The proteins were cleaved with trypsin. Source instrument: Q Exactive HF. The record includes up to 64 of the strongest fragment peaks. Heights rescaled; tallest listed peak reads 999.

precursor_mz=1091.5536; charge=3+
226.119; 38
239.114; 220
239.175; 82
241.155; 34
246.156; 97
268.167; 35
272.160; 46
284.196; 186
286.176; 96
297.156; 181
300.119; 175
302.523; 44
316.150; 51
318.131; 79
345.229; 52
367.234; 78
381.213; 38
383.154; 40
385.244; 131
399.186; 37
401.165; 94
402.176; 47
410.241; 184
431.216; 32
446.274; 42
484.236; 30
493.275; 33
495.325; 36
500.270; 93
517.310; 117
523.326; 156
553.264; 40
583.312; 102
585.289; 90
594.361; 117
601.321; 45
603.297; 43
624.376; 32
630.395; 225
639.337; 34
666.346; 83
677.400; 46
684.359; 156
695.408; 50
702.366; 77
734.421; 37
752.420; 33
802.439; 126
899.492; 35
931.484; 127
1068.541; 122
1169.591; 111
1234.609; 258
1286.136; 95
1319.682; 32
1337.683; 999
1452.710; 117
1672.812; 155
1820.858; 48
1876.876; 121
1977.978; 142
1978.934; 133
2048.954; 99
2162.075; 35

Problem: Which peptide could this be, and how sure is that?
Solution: LAVTDTTPAGALLATGFGYDPATHEGDIATVAR
How sure: almost certain

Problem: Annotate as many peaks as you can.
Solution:
246.156 y2
345.229 y3
446.274 y4
517.310 y5
630.395 y6
802.439 y8
931.484 y9
1068.541 y10
1169.591 y11
585.289 y11^2
1337.683 y13
1452.710 y14
1672.812 y16
1876.876 y18
2048.954 y20
2162.075 y21
1286.136 y26^2
284.196 b3
385.244 b4
500.270 b5
601.321 b6
702.366 b7
1319.682 y13-H2O
367.234 b4-H2O
583.312 b6-H2O
684.359 b7-H2O
226.119 internal PAG
239.114 internal TH
268.167 internal LAT-H2O
272.160 internal AVT
286.176 internal LAT
297.156 internal PAGA
300.119 internal TDT-H2O
316.150 internal VTD
318.131 internal TDT
410.241 internal PAGAL
523.326 internal PAGALL

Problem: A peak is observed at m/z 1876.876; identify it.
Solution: m/z 1876.876 represents y18, namely the last 18 residues (GFGYDPATHEGDIATVAR), charge 1+.

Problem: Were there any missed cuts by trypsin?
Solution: No.